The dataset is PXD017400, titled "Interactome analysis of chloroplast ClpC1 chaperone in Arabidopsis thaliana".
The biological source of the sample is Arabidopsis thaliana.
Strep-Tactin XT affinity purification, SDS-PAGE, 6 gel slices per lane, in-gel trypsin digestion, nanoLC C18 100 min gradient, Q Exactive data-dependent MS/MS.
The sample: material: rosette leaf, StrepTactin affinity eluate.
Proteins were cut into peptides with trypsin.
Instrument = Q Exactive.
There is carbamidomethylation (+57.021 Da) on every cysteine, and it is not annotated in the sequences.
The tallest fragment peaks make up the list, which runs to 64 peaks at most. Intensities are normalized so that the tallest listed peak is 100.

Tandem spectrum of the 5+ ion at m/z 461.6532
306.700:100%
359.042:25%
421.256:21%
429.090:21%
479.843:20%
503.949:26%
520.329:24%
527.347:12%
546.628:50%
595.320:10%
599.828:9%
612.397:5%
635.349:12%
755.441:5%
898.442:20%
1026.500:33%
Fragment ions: y5^2+ (306.700), b4 (421.256), y13^3+ (503.949), b5 (520.329), y15^3+ (546.628), y5 (612.397)
Rank 1: AHVIVM[Oxidation]GATNRPNSIDPALRR - 0.90
PTMs: oxidation on M6 | Precursor error: +0.7 ppm | Matched intensity: 57% | Bonds covered: 5 of 20